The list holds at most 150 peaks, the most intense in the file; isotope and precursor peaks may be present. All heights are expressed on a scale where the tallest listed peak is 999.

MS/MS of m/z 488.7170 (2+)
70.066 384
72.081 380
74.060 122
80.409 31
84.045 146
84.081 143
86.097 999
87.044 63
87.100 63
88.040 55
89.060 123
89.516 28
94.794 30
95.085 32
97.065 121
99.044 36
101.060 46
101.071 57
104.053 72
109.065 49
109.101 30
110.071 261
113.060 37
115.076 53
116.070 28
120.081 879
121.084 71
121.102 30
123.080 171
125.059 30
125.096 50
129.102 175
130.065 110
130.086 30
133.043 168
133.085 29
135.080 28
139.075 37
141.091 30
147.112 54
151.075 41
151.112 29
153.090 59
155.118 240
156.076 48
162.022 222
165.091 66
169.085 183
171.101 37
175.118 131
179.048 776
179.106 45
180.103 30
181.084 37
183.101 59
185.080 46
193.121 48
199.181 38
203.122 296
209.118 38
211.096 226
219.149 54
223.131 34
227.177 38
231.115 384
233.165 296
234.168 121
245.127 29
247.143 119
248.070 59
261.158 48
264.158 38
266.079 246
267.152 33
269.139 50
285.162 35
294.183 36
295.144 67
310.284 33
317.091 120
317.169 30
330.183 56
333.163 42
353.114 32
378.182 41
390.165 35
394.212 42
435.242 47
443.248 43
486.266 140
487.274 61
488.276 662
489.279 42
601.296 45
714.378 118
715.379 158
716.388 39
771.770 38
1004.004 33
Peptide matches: {"VMVFFSSC[Carbamidomethyl]": "95%"}
Chemical formula: C44H65N9O12S2
Calculated monoisotopic mass: 975.4194 Da
Share of listed intensity explained: 30%
Bond coverage: 5 of 7
From protein: ATP-dependent RNA helicase DDX18 (Ddx18, Q8K363)
Residues whose order the peaks leave open: V1-M2
Assignments: 179.048 -> y1; 266.079 -> y2; 353.114 -> y3; 231.115 -> b2; 330.183 -> b3; 248.070 -> y2-H2O; 203.122 -> a2; 378.182 -> internal MVF; 394.212 -> internal VFF; 72.081 -> imm. V; 104.053 -> imm. M; 120.081 -> imm. F; 133.043 -> imm. C(cam); 121.084 -> imm. F 13C

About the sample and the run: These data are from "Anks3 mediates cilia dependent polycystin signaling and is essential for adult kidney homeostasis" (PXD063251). Organism of origin: Mus musculus. The study asks how Anks3 mediates cilia-dependent polycystin signaling in the kidney. Anks3 was immunoprecipitated from primary kidney cell cultures of an inducible Pkd1 conditional mouse line, with (Pkd1 knockout) or without (wild type) in vitro doxycycline induction, three mice each. The Anks3 interactors and phosphorylation changes were compared by label-free proteomics. Sample details: strain: Pkd1 flox/flox; Pax8rtTA; TetOCre; material: primary kidney cell culture; extract: anti-Anks3 immunoprecipitate, 75 kDa gel band. Protease: trypsin. The instrument used was Q Exactive Plus.